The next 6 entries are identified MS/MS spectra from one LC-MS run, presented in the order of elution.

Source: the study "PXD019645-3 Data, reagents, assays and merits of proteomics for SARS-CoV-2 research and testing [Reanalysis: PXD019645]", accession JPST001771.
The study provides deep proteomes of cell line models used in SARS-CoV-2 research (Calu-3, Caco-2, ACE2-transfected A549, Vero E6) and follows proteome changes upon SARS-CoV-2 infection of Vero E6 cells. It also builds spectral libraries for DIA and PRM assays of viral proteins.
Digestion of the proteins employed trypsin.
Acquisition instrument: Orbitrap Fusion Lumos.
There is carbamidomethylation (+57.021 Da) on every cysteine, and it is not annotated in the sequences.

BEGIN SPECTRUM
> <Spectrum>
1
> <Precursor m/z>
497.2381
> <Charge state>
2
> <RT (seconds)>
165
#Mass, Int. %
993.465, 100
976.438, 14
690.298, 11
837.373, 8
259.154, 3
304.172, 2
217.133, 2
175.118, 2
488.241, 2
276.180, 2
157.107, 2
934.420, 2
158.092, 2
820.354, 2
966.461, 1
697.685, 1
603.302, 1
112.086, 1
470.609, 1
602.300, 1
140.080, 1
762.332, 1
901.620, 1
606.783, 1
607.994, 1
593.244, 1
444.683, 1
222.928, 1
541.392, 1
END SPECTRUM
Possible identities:
* RFPSNCGR (prob. 0.99)
Measured neutral mass: 992.462 Da
Stretches of unproven order: S4-N5
Annotation:
precursor 993.465
y6 690.298
y7 837.373
b2 304.172
y1 175.118
precursor-H2O^2 488.241
a2 276.180
y1-H2O 157.107
y1-NH3 158.092
y7-NH3 820.354
Imm-R-NH3 112.086
b5 602.300
b6 762.332
y5 593.244

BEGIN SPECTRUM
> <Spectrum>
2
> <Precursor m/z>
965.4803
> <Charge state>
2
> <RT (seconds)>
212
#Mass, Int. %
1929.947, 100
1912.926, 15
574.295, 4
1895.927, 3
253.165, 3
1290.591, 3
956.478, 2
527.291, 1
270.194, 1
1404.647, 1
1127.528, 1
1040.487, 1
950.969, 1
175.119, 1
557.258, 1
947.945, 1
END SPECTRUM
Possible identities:
* LRQEIYSSHNQPSTGGR (prob. 0.90)
Measured neutral mass: 1928.946 Da
Stretches of unproven order: L1-R2, Q3-E4, S8-Q11, P12-G16
Annotation:
precursor 1929.947
y6 574.295
b2-NH3 253.165
y12 1290.591
precursor-H2O^2 956.478
b4 527.291
b2 270.194
y11 1127.528
y10 1040.487
y1 175.119
y6-NH3 557.258

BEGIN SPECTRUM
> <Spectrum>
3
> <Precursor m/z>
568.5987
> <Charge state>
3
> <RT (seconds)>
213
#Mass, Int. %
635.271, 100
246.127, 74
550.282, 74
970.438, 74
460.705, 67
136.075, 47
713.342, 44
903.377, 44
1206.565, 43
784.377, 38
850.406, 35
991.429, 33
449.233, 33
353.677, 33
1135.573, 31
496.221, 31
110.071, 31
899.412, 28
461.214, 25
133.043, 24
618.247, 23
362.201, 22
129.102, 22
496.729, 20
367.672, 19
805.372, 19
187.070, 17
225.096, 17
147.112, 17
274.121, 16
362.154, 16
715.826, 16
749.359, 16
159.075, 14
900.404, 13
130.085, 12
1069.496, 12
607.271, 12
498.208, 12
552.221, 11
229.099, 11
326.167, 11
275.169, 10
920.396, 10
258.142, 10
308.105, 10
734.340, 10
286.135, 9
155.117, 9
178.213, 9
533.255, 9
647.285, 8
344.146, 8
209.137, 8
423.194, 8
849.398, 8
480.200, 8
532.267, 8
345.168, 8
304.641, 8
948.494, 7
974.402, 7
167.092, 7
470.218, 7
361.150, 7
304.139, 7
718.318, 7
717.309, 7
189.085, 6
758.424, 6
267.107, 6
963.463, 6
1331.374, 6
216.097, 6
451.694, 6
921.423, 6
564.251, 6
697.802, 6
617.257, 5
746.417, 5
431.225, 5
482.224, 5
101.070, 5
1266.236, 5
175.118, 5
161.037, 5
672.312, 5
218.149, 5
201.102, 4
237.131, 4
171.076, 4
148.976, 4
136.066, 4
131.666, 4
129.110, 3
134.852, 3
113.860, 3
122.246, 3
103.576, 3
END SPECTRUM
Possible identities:
* CLSHHVADAYTSSQK (prob. 0.99)
Measured neutral mass: 1702.774 Da
Stretches of unproven order: C1-L2
Annotation:
b5 635.271
a2 246.127
y5 550.282
y9 970.438
b8^2 460.705
Imm-Y 136.075
y6 713.342
y11 1206.565
y7 784.377
b9 991.429
y4 449.233
b9^2 496.221
Imm-H 110.071
y8 899.412
a1 133.043
y3 362.201
y1-H2O 129.102
b6^2 367.672
b7 805.372
internal AD 187.070
internal SH 225.096
y1 147.112
b2 274.121
internal SHH 362.154
y13^2 715.826
internal AD-CO 159.075
y1-NH3 130.085
y10 1069.496
a5 607.271
b4 498.208
y2 275.169
b8 920.396
y2-NH3 258.142
b6 734.340
internal VAD 286.135
y5-NH3 533.255
internal SHH-H2O 344.146
internal HV-CO 209.137
internal HVAD 423.194
b4-H2O 480.200
y5-H2O 532.267
y3-NH3 345.168
b3 361.150
internal TS 189.085
internal SQ 216.097
b8-H2O^2 451.694
b5-H2O 617.257
y4-H2O 431.225
Imm-Q 101.070
y12^2 672.312
internal HV 237.131
internal TS-H2O 171.076

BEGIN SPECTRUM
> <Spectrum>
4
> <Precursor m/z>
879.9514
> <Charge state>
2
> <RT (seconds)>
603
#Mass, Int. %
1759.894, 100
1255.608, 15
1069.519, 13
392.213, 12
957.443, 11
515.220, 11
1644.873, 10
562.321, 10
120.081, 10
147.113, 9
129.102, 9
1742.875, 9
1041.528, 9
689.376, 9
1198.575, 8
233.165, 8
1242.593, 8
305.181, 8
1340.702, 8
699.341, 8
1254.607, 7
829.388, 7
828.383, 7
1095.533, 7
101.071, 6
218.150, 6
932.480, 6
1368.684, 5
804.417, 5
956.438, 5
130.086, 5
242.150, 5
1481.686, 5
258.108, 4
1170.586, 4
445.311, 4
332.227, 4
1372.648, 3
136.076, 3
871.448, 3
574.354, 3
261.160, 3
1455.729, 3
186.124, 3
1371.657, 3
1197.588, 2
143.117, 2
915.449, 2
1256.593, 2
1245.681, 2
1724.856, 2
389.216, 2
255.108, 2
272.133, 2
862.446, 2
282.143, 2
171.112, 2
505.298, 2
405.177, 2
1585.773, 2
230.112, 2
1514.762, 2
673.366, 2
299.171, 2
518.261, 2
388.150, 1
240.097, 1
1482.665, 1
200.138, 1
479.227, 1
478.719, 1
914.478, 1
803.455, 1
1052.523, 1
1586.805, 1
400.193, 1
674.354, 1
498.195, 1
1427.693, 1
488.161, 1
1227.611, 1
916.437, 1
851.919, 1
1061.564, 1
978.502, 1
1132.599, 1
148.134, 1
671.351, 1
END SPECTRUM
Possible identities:
* DRQDLAEQLQGLSSAK (prob. 0.99)
Measured neutral mass: 1757.888 Da
Stretches of unproven order: D1-R2, L5-A6
Annotation:
b9 1069.519
y4 392.213
b4 515.220
y6 562.321
y1 147.113
y1-H2O 129.102
a9 1041.528
y3 305.181
b6 699.341
b11 1254.607
b7 iso1 829.388
b7 828.383
Imm-Q 101.071
y2 218.150
b8 956.438
y1-NH3 130.086
b10 1197.588
b2-NH3 255.108
b2 272.133
y5 505.298
internal LQG 299.171
y2-H2O 200.138
y8 803.455
b3 400.193
b4-NH3 498.195
y13-H2O^2 671.351

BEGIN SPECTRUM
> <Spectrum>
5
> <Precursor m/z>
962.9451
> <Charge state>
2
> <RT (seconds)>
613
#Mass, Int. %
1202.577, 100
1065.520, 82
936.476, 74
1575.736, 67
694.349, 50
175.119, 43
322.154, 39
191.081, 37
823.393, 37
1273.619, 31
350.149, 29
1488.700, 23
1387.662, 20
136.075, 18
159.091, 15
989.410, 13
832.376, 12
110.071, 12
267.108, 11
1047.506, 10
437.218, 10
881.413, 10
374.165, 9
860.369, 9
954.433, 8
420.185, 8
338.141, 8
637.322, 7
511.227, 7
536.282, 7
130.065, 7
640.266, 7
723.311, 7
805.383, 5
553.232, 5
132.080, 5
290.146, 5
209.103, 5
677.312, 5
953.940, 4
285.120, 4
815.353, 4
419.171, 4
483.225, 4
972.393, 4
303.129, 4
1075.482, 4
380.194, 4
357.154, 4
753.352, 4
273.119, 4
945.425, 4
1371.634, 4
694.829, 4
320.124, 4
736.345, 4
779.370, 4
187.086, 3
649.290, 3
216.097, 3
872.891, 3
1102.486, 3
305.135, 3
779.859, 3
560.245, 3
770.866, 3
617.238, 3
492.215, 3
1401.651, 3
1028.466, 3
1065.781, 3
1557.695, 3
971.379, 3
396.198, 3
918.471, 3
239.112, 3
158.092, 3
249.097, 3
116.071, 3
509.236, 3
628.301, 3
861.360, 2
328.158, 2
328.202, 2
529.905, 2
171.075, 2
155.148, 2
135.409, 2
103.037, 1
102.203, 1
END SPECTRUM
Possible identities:
* YWSTNAHEIEGTVFDR (prob. 0.99)
Measured neutral mass: 1923.876 Da
Stretches of unproven order: S3-T4
Annotation:
y10 1202.577
y9 1065.520
y8 936.476
y14 1575.736
y6 694.349
y1 175.119
a2 322.154
y7 823.393
y11 1273.619
b2 350.149
y12 1387.662
Imm-Y 136.075
Imm-W 159.091
b8 989.410
a7 832.376
Imm-H 110.071
internal HE 267.108
y9-H2O 1047.506
y3 437.218
y15^2 881.413
internal STNA 374.165
b7 860.369
precursor-NH3^2 954.433
y3-NH3 420.185
y5 637.322
y4 536.282
b6 723.311
y7-H2O 805.383
y2 290.146
internal AH 209.103
precursor-H2O^2 953.940
internal STN-H2O 285.120
b3-H2O 419.171
b8-NH3 972.393
internal STN 303.129
internal HEI 380.194
y2-NH3 273.119
y13-NH3^2 736.345
y14-H2O^2 779.370
internal TN 216.097
y15-NH3^2 872.891
b9 1102.486
y14-NH3^2 779.859
y8-H2O 918.471
internal HE-CO 239.112
y1-NH3 158.092
internal HE-H2O 249.097
internal HEIE 509.236
y11-H2O^2 628.301

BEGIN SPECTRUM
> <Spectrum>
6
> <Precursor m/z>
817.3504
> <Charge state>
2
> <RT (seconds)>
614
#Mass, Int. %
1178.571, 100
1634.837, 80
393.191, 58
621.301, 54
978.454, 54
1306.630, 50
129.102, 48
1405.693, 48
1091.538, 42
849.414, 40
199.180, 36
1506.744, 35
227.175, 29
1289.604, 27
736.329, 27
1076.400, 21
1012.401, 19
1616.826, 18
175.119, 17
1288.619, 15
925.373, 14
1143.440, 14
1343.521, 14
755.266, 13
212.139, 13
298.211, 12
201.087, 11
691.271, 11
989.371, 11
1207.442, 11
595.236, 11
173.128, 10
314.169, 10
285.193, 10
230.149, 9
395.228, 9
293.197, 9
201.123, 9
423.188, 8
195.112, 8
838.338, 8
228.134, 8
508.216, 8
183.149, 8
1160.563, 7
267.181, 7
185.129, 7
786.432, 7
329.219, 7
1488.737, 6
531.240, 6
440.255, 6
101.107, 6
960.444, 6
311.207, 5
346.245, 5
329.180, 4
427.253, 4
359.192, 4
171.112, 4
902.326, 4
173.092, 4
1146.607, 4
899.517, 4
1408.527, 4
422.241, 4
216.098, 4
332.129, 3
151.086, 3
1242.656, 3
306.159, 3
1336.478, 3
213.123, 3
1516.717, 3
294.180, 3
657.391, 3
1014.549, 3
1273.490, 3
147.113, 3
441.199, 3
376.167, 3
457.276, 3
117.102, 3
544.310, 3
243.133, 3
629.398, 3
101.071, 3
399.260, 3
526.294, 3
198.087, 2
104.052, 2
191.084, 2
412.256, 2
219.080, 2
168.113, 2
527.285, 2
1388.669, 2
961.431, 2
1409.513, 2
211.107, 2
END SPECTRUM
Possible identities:
* LLAEMSSFCGDM[Oxidation]EK (prob. 0.90)
Measured neutral mass: 1632.686 Da
Stretches of unproven order: G10-D11, M12-E13
Annotation:
y1-H2O 129.102
a2 199.180
b2 227.175
y9 1076.400
y9-CH4SO 1012.401
y8-CH4SO 925.373
y10-CH4SO 1143.440
y12-CH4SO 1343.521
y6 755.266
b3 298.211
y6-CH4SO 691.271
y8 989.371
y10 1207.442
y5 595.236
y3 423.188
y7-CH4SO 838.338
y5-CH4SO 531.240
Imm-K 101.107
b4 427.253
y3-CH4SO 359.192
y7 902.326
y11 1336.478
y1 147.113
a4 399.260
Imm-M 104.052